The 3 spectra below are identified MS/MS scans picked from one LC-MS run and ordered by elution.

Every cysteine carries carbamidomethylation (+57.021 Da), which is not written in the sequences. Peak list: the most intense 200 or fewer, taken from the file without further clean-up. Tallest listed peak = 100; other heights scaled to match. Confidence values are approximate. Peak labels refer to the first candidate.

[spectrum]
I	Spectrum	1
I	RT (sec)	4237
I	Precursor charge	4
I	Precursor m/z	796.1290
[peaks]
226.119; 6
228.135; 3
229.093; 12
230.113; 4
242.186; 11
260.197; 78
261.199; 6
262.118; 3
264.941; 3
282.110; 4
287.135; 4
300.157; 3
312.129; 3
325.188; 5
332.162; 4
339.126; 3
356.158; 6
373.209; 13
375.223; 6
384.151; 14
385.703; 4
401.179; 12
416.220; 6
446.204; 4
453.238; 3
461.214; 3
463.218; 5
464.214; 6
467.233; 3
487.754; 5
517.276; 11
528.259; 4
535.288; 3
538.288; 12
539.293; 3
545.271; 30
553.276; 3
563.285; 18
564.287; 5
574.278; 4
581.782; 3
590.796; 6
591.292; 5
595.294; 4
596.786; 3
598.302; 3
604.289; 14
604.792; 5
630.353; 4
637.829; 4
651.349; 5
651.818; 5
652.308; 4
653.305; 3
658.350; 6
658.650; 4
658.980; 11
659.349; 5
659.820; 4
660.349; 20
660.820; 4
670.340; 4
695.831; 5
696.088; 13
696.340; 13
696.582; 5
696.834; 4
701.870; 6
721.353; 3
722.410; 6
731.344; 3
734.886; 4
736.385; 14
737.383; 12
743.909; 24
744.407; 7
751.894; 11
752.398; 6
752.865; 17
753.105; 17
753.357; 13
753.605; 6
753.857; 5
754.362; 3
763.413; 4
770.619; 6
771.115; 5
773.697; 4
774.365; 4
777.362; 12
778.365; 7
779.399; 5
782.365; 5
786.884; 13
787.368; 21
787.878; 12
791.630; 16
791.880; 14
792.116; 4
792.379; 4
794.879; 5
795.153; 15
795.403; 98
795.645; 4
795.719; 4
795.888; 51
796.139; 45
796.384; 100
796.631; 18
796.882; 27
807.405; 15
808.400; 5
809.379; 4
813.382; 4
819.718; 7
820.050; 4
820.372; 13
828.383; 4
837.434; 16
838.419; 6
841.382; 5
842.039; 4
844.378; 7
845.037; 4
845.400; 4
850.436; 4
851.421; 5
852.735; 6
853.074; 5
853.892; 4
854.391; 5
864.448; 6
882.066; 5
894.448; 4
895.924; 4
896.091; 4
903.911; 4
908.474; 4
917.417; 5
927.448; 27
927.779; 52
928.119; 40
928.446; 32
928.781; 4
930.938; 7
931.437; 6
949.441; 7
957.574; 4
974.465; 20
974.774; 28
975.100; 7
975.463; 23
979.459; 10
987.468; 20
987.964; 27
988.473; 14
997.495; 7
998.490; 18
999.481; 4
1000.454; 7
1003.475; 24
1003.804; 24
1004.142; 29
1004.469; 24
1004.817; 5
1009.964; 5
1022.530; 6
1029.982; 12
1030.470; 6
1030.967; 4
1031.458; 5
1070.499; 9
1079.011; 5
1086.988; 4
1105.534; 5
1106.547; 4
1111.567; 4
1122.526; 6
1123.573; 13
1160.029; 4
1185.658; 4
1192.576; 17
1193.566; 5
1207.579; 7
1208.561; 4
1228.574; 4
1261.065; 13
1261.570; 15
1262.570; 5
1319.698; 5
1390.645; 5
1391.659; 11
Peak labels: 229.093 (internal-GGN), 230.113 (b3), 242.186 (y2-18), 260.197 (y2), 261.199 (y2 isotope), 287.135 (b4), 300.157 (internal-DAI), 325.188 (internal-PQV), 375.223 (y3), 384.151 (b5-17), 401.179 (b5), 463.218 (internal-DAIY), 487.754 (y8(2+)), 538.288 (y4), 539.293 (y4 isotope), 553.276 (y9(2+)), 595.294 (b12-18(2+)), 596.786 (y10(2+)), 604.289 (b12(2+)), 604.792 (b12(2+) isotope), 651.818 (y11-18(2+)), 652.308 (y11-17(2+)), 658.650 (y18(3+)), 658.980 (y18(3+) isotope), 670.340 (internal-PQVHHA), 696.340 (y12(2+)), 722.410 (y6), 770.619 (y29(4+)), 773.697 (y21(3+)), 786.884 (b16-17(2+)), 787.368 (y14-18(2+)), 791.630 (prec-17(4+)), 791.880 (prec-17(4+) isotope), 820.372 (b24(3+)), 837.434 (y7), 845.400 (b9-17), 853.892 (y15(2+)), 854.391 (y15(2+) isotope), 927.448 (y25(3+)), 927.779 (y25(3+) isotope), 928.119 (y25(3+) 2nd isotope), 928.446 (y25(3+) 3rd isotope), 930.938 (b19(2+)), 931.437 (b19(2+) isotope), 987.468 (y18(2+)), 987.964 (y18(2+) isotope), 988.473 (y18(2+) 2nd isotope), 999.481 (b10), 1003.475 (y28(3+)), 1003.804 (y28(3+) isotope), 1004.142 (y28(3+) 2nd isotope), 1004.469 (y28(3+) 3rd isotope), 1029.982 (b21-17(2+)), 1070.499 (b11), 1105.534 (y9), 1106.547 (y9 isotope), 1160.029 (y21(2+)), 1192.576 (y10), 1207.579 (b12), 1228.574 (y22(2+)), 1390.645 (y25(2+)), 1391.659 (y12)
Peptide call: TAGGNPQVHHAHPAVDEAAQSMHDAIYDLK with an M+1 precursor
Certainty: near certain
Elemental formula: C136H206N42O45S | Share of listed intensity explained: 39%

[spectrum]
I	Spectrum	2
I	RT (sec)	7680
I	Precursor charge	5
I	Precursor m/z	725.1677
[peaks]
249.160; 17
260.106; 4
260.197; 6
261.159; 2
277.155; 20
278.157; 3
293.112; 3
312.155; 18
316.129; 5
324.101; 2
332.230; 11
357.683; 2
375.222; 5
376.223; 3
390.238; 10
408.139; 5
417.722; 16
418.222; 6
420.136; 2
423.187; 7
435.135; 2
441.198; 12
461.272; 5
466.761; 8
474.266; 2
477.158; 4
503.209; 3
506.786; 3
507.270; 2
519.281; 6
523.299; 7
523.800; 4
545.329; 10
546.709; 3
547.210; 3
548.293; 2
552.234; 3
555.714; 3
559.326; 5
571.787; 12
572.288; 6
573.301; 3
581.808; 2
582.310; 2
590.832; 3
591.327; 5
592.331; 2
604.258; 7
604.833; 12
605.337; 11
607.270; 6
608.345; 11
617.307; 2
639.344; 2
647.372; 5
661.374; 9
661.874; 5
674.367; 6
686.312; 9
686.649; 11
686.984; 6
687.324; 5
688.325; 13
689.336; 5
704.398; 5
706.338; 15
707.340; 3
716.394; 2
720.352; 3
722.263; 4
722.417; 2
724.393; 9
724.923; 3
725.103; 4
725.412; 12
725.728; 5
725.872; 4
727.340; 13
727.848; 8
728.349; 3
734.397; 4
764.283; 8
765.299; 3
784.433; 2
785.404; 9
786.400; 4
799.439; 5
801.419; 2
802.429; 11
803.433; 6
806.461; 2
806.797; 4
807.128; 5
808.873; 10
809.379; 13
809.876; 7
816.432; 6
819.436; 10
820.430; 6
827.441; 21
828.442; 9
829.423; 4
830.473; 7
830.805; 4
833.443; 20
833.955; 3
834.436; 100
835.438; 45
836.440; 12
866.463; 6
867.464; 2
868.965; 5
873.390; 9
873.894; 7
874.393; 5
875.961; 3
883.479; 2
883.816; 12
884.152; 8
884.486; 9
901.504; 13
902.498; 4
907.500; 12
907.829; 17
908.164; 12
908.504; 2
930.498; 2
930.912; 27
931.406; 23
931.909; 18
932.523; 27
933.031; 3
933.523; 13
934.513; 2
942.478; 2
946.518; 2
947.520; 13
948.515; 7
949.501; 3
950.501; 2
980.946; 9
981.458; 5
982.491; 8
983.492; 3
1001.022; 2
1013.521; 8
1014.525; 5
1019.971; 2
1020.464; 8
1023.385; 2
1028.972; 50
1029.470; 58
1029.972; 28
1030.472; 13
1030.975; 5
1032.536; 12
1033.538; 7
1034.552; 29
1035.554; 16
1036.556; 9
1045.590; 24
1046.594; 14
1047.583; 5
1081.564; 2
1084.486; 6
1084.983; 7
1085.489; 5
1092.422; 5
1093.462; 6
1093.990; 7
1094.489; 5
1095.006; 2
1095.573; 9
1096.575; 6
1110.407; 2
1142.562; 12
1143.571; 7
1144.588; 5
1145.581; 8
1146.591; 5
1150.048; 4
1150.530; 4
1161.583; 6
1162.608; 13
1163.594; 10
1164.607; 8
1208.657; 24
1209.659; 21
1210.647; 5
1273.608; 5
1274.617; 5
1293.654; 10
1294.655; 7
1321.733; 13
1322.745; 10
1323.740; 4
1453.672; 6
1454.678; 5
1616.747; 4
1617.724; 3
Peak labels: 249.160 (internal-LY-28), 260.106 (internal-MQ), 277.155 (internal-LY), 278.157 (internal-LY isotope), 293.112 (internal-YE), 312.155 (internal-PVD), 324.101 (internal-YC), 332.230 (y3), 376.223 (internal-VLY), 390.238 (internal-LYL), 408.139 (internal-DEY), 417.722 (y7(2+)), 418.222 (y7(2+) isotope), 420.136 (internal-CMQ), 441.198 (internal-EPVD), 461.272 (y4), 466.761 (b8(2+)), 474.266 (y8(2+)), 519.281 (internal-YLIE), 523.299 (b9(2+)), 523.800 (b9(2+) isotope), 573.301 (y10-17(2+)), 581.808 (y10(2+)), 582.310 (y10(2+) isotope), 604.258 (internal-PVDEY), 604.833 (b10(2+)), 605.337 (b10(2+) isotope), 608.345 (y5), 661.374 (b11(2+)), 661.874 (b11(2+) isotope), 686.312 (y17(3+)), 686.649 (y17(3+) isotope), 686.984 (y17(3+) 2nd isotope), 687.324 (y17(3+) 3rd isotope), 688.325 (internal-PEFEGK), 704.398 (b6), 720.352 (y6-17), 727.340 (y12(2+)), 727.848 (y12(2+) isotope), 728.349 (y12(2+) 2nd isotope), 808.873 (y13(2+)), 809.379 (y13(2+) isotope), 809.876 (y13(2+) 2nd isotope), 816.432 (y7-18), 833.443 (b7), 834.436 (y7), 835.438 (y7 isotope), 836.440 (y7 2nd isotope), 873.390 (y14(2+)), 873.894 (y14(2+) isotope), 874.393 (y14(2+) 2nd isotope), 930.498 (y8-17), 930.912 (y15(2+)), 931.406 (y15(2+) isotope), 931.909 (y15(2+) 2nd isotope), 947.520 (y8), 948.515 (y8 isotope), 1019.971 (y17-18(2+)), 1020.464 (y17-17(2+)), 1028.972 (y17(2+)), 1029.470 (y17(2+) isotope), 1029.972 (y17(2+) 2nd isotope), 1030.472 (y17(2+) 3rd isotope), 1034.552 (y9), 1035.554 (y9 isotope), 1036.556 (y9 2nd isotope), 1045.590 (b9), 1046.594 (b9 isotope), 1084.486 (y18-18(2+)), 1084.983 (y18-18(2+) isotope), 1085.489 (y18-18(2+) 2nd isotope), 1145.581 (y10-17), 1146.591 (y10-17 isotope), 1150.048 (y19(2+)), 1162.608 (y10), 1208.657 (b10), 1209.659 (b10 isotope), 1293.654 (y11), 1294.655 (y11 isotope), 1321.733 (b11), 1322.745 (b11 isotope), 1323.740 (b11 2nd isotope), 1453.672 (y12), 1454.678 (y12 isotope), 1616.747 (y13)
Peptide call: LLKEGYEVLYLIEPVDEYCMQSLPEFEGKK with an M+2 precursor
Certainty: near certain
Elemental formula: C166H255N35O51S2 | Share of listed intensity explained: 61%

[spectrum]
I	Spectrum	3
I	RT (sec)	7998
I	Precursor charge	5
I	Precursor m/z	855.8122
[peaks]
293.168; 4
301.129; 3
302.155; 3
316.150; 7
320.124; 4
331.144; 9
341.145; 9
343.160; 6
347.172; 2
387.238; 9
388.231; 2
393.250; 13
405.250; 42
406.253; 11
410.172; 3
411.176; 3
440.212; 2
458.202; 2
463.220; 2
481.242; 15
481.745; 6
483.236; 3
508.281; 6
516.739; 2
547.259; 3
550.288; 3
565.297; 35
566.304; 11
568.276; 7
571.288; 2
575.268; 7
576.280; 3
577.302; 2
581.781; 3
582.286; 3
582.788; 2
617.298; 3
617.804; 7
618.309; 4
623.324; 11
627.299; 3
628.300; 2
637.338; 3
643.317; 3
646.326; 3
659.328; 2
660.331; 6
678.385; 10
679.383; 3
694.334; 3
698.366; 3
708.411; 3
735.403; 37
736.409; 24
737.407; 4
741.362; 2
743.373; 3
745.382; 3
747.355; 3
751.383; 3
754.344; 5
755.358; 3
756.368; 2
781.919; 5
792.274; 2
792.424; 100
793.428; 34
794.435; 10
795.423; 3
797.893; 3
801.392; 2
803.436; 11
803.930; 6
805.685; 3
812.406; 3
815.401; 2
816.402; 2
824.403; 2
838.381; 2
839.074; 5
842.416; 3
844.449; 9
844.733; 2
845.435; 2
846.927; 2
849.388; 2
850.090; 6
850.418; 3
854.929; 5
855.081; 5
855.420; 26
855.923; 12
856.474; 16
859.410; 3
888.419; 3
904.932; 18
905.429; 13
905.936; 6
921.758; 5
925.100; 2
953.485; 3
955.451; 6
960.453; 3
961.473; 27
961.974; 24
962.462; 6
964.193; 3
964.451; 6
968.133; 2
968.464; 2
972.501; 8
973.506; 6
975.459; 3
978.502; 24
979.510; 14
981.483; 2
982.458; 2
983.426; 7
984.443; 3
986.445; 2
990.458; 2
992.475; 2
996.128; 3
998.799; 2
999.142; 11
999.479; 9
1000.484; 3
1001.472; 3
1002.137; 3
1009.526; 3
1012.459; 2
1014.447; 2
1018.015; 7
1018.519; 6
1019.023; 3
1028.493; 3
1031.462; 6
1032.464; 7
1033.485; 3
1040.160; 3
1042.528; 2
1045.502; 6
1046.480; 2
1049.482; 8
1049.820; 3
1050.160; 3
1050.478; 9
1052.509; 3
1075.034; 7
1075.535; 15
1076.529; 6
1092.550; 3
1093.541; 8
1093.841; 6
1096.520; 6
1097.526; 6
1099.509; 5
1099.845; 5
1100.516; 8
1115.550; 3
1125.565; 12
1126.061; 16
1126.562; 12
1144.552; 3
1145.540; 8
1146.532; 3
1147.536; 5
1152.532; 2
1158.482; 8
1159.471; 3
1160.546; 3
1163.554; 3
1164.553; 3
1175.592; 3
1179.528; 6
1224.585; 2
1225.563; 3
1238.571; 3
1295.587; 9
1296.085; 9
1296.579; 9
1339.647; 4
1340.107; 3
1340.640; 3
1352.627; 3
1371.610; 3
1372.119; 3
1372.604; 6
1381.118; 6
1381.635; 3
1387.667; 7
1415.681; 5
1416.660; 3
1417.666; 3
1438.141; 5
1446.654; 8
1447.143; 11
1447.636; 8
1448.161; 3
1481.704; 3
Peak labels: 301.129 (internal-WN), 316.150 (internal-TVD), 320.124 (internal-GDF), 341.145 (internal-PQD), 343.160 (internal-QDV), 387.238 (b3-18), 393.250 (y3), 405.250 (b3), 406.253 (b3 isotope), 440.212 (internal-PQDV), 463.220 (internal-DFTV), 481.242 (y9-17(2+)), 481.745 (y9-17(2+) isotope), 508.281 (y4), 565.297 (y5), 566.304 (y5 isotope), 568.276 (internal-PQDVQ), 571.288 (b9-17(2+)), 678.385 (y6), 679.383 (y6 isotope), 694.334 (b11(2+)), 735.403 (y7), 736.409 (y7 isotope), 737.407 (y7 2nd isotope), 745.382 (b6), 792.424 (y8), 793.428 (y8 isotope), 794.435 (y8 2nd isotope), 815.401 (b13(2+)), 844.449 (b7), 844.733 (b20(3+)), 888.419 (b14-17(2+)), 960.453 (b23(3+)), 961.473 (y9-17), 962.462 (b15(2+)), 972.501 (b8), 973.506 (b8 isotope), 978.502 (y9), 979.510 (y9 isotope), 998.799 (b24(3+)), 999.142 (b24(3+) isotope), 999.479 (b24(3+) 2nd isotope), 1001.472 (y26(3+)), 1045.502 (y19-18(2+)), 1075.535 (y10-17), 1076.529 (y10-17 isotope), 1092.550 (y10), 1099.509 (b27(3+)), 1099.845 (b27(3+) isotope), 1152.532 (b18(2+)), 1175.592 (y11-18), 1340.107 (b21(2+)), 1387.667 (b11)
Peptide call: YKIPQDVQWNDIEYMKDHLDFTVDSTNWGGLGDFVK with an M+1 precursor
Certainty: very likely
Elemental formula: C195H281N47O60S | Share of listed intensity explained: 46%

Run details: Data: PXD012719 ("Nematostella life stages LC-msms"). Source organism: Nematostella vectensis. The digesting enzyme was trypsin. Acquired on Q Exactive with HCD.